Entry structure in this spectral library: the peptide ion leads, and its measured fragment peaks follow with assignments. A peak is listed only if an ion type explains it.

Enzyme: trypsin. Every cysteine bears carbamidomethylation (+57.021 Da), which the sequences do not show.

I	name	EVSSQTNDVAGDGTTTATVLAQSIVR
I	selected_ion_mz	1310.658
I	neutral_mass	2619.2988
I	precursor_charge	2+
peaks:
• 175.1185 — 0.300 y1
• 201.1229 — 0.103 a2
• 216.0972 — 0.102 int(SQ)
• 229.1181 — 0.074 b2
• 274.1864 — 0.213 y2
• 298.1389 — 0.132 b3-H2O
• 303.1285 — 0.121 int(SSQ)
• 385.1698 — 0.101 b4-H2O
• 387.2700 — 0.120 y3
• 404.1763 — 0.087 int(SSQT)
• 474.3018 — 0.409 y4
• 513.2283 — 0.152 b5-H2O
• 531.2382 — 0.083 b5
• 602.3599 — 0.457 y5
• 614.2762 — 0.229 b6-H2O
• 632.2853 — 0.093 b6
• 673.3966 — 0.768 y6
• 786.4802 — 0.910 y7
• 843.3442 — 0.142 b8-H2O
• 844.3352 — 0.133 b8-NH3
• 861.3572 — 0.158 b8
• 885.5472 — 0.313 y8
• 942.4128 — 0.080 b9-H2O
• 943.4077 — 0.088 b9-H2O isotope
• 960.4202 — 0.093 b9
• 986.5963 — 0.448 y9
• 1014.4427 — 0.076 b10-NH3
• 1057.6332 — 0.271 y10
• 1158.6799 — 0.245 y11
• 1159.6838 — 0.307 y11 isotope
• 1259.7284 — 0.268 y12
• 1260.7321 — 0.292 y12 isotope
• 1360.7777 — 0.093 y13
• 1361.7725 — 0.124 y13 isotope
• 1417.7965 — 0.445 y14
• 1418.7999 — 0.546 y14 isotope
• 1532.8152 — 0.121 y15
• 1533.8289 — 0.197 y15 isotope
• 1589.8452 — 0.713 y16
• 1590.8477 — 1.000 y16 isotope
• 1660.8815 — 0.586 y17
• 1661.8839 — 0.977 y17 isotope
• 1759.9495 — 0.127 y18
• 1760.9548 — 0.212 y18 isotope
//
Est. probability: 99%

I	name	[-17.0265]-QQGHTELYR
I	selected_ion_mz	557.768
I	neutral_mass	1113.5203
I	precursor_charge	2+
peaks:
• 110.0714 — 0.401 imm(H)
• 136.0757 — 0.112 imm(Y)
• 158.0922 — 0.091 y1-NH3
• 167.0925 — 0.282 int(GH-CO)
• 175.1187 — 0.412 y1
• 195.0872 — 0.144 int(GH)
• 212.1025 — 0.047 a2
• 231.0967 — 0.038 int(TE)
• 239.1136 — 0.036 int(HT)
• 240.0975 — 0.085 b2
• 278.1249 — 0.021 int(GHT-H2O)
• 296.1352 — 0.023 int(GHT)
• 321.1550 — 0.122 y2-NH3
• 338.1813 — 0.173 y2
• 344.1805 — 0.049 int(TEL)
• 400.7053 — 0.229 y6-H2O 2+
• 406.1822 — 0.486 a4
• 409.7106 — 0.186 y6 2+
• 429.2162 — 0.139 y7-H2O 2+
• 434.1773 — 0.289 b4
• 434.2373 — 0.020 y3-NH3
• 438.2217 — 0.084 y7 2+
• 451.2652 — 0.283 y3
• 507.2303 — 0.044 a5
• 517.2158 — 0.059 b5-H2O
• 535.2246 — 0.125 b5
• 548.7610 — 0.521 precursor-H2O 2+
• 580.3074 — 0.370 y4
• 646.2581 — 0.119 b6-H2O
• 663.3453 — 0.100 y5-H2O
• 664.2682 — 0.194 b6
• 664.3310 — 0.022 y5-NH3
• 681.3550 — 1.000 y5
• 749.3544 — 0.018 a7
• 759.3399 — 0.056 b7-H2O
• 777.3512 — 0.115 b7
• 818.4125 — 0.094 y6
• 857.4247 — 0.023 y7-H2O
• 875.4341 — 0.154 y7
//
Est. probability: 99%